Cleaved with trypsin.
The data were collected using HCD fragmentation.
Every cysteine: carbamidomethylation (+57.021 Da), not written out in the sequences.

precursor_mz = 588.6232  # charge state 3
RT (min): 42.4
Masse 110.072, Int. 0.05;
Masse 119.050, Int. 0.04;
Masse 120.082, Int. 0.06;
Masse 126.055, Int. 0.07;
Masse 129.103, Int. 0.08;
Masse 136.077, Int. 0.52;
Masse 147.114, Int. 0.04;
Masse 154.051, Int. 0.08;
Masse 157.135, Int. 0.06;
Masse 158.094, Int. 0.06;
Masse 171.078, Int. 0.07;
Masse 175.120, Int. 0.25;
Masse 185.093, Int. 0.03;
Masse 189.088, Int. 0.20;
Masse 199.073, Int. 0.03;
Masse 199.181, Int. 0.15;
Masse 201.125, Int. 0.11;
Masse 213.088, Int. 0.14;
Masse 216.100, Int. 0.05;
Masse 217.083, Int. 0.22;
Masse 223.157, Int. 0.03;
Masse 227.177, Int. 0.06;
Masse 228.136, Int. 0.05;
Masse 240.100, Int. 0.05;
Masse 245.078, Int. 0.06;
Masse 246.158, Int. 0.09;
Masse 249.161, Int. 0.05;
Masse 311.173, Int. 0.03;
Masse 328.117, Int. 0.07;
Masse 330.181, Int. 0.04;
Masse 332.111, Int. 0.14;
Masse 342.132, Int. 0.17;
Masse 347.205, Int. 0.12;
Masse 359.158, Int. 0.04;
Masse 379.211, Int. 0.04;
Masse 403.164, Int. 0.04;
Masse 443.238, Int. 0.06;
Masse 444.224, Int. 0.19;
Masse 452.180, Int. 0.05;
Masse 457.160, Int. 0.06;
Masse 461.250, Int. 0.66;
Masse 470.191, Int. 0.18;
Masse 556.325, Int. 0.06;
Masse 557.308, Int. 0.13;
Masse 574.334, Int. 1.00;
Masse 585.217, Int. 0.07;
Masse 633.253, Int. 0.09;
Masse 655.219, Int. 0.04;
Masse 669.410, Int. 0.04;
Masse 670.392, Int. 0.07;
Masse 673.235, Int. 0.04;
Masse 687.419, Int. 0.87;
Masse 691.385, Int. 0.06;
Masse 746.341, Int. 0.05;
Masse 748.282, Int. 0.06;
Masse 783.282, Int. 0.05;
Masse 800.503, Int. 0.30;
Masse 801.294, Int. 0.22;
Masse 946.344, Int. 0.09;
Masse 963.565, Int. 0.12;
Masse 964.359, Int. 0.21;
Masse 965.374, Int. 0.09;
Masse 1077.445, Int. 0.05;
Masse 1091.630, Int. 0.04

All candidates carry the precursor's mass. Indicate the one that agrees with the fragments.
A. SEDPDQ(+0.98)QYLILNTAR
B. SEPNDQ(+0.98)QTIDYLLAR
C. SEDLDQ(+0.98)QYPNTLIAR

Result: A, SEDPDQ(+0.98)QYLILNTAR. The b and y ions that match come to 15 for A, 3 for B and 6 for C.

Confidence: 0.98
Peak annotations: y1 +R at 175.12; y2 +A at 246.16; y3 +T at 347.21; y4 +N at 461.25; y5 +L at 574.33; y6 +I at 687.42; y7 +L at 800.50; y8 +Y at 963.57; y9 +Q at 1091.63; b2 +SE at 217.08; b3 +D at 332.11; b6 +PDQ(+0.98) at 673.24; b7 +Q at 801.29; b8 +Y at 964.36; b9 +L at 1077.45; y1-NH3 at 158.09; y3-NH3 at 330.18; y4-H2O at 443.24; y4-NH3 at 444.22; y5-H2O at 556.33; y5-NH3 at 557.31; y6-H2O at 669.41; y6-NH3 at 670.39; b2-H2O at 199.07; b6-H2O at 655.22; b7-H2O at 783.28; b8-H2O at 946.34; a2 at 189.09; DP-CO internal at 185.09; LI-CO internal at 199.18; DP internal at 213.09; NT internal at 216.10; LI internal at 227.18; LN internal at 228.14; ED internal at 245.08; DPD internal at 328.12; EDP internal at 342.13; EDPD internal at 457.16; PDQ(+0.98)Q internal at 470.19; PDQ(+0.98)QY internal at 633.25; PDQ(+0.98)QYL internal at 746.34; Y immonium at 136.08